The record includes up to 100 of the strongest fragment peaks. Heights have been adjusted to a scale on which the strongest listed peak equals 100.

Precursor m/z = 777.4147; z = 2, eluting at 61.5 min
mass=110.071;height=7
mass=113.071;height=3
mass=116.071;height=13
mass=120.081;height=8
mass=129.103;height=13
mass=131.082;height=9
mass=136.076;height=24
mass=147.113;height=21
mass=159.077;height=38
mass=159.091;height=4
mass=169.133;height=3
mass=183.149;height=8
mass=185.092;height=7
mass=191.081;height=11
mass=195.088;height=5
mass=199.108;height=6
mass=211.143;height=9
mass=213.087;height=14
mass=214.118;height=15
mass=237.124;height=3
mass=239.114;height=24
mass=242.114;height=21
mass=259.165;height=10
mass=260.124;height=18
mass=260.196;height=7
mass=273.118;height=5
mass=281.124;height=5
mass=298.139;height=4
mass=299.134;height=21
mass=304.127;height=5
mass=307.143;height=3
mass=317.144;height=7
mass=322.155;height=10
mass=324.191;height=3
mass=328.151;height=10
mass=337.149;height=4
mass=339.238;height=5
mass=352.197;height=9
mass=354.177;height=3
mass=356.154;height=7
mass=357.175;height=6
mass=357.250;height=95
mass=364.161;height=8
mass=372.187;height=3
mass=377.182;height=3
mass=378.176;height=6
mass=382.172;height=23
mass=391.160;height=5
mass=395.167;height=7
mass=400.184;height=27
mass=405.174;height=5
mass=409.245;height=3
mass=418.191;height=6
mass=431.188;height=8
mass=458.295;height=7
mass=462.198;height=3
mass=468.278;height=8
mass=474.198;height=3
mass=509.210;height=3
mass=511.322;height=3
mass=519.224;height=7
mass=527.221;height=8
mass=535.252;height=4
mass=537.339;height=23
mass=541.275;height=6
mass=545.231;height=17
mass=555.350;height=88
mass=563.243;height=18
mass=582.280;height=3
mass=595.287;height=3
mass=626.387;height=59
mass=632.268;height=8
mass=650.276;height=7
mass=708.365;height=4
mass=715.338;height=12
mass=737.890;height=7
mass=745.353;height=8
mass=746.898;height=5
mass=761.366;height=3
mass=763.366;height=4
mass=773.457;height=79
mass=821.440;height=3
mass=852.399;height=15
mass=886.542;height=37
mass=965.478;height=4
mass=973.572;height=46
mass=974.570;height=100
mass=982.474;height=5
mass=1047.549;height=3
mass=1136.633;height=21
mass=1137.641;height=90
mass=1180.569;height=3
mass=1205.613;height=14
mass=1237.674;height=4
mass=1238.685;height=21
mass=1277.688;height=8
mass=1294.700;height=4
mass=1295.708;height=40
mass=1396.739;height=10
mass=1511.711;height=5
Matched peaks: y1 +K at 147.113, y2 +L at 260.196, y3 +P at 357.250, y4 +T at 458.295, y5 +P at 555.350, y6 +A at 626.387, y7 +F at 773.457, y8 +I at 886.542, y9 +S at 973.572, y10 +Y at 1136.633, y11 +T at 1237.674, y12 +G at 1294.700, b2 +TG at 159.077, b3 +T at 260.124, b4 +G at 317.144, b5 +T at 418.191, y1-H2O at 129.103, y3-H2O at 339.238, y5-H2O at 537.339, y12-NH3 at 1277.688, b3-H2O at 242.114, b4-H2O at 299.134, b5-H2O at 400.184, b6-H2O at 563.243, b7-H2O at 650.276, b8-H2O at 763.366, a2 at 131.082, PL-CO internal at 183.149, PT internal at 199.108, PL internal at 211.143, PTPL internal at 409.245, imm F at 120.081, imm Y at 136.076
Suggested sequence: TGTGTYSIFAPTPLK [99%]
Error: +0.7 ppm
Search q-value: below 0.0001
From protein: Thymidylate synthase (SMACR_05698, A0A8S8ZU25)
Species: Sordaria macrospora
Order not shown by the fragments: T1-G2
Probably mixed in: THLQDLIETTSQIHYETFR, charge 3, m/z 778.06; its peaks: b2 at 239.114, b3 at 352.197, b5 at 595.287, b6 at 708.365, y5 at 715.338, y6 at 852.399, y7 at 965.478, y9 at 1180.569, y12 at 1511.711

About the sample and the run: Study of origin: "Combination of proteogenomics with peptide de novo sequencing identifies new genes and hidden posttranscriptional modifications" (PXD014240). The analysed material came from Sordaria macrospora. The sample: strain: R19027 (wild type); genotype: wild type; genome: PRJNA391581; material: mycelium; time: 7 days; medium: BMM liquid medium; method: trypsin digestion, pH 8. The sample was digested using trypsin.